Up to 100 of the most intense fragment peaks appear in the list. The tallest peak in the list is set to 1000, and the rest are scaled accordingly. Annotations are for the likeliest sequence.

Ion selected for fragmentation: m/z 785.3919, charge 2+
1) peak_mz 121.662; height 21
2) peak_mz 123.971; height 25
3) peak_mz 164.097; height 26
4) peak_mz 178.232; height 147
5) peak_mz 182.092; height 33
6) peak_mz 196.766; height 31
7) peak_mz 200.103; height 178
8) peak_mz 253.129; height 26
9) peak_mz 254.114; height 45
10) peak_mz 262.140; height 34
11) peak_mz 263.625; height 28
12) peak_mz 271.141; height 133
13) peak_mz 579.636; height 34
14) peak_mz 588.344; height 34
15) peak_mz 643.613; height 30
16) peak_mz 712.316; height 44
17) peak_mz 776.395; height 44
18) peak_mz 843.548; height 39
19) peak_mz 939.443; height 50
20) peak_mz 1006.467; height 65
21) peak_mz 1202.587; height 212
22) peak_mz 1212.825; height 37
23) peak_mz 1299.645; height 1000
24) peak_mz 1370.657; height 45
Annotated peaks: y2 at 262.140 | y5 at 588.344 | y9 at 1006.467 | y11 at 1202.587 | y12 at 1299.645 | y13 at 1370.657 | b2 at 200.103 | b3 at 271.141 | b2-H2O at 182.092 | b3-H2O at 253.129 | b3-NH3 at 254.114 | precursor-H2O^2 at 776.395
Suggested sequence: QAAPPVSSEDLNVDK
Chance of being right: 0.90
Lower-ranked matches: n/a
Modified residues: none
Matched intensity: 78%
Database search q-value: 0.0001
Neutral mass: 1568.769 Da
Order not shown by the fragments: Q1-A2, P5-V6, S7-D10, L11-V13, D14-K15

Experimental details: The study covers Spodoptera frugiperda and Trichoplusia ni. Conditions of this sample: strain: High Five; material: cells; extract: tryptic peptides, high pH reversed-phase prefractionated; method: MaxQuant Andromeda peak list, HCD FTMS. Digestion: trypsin. Charge deconvolution was applied to those fragments whose charge was readable.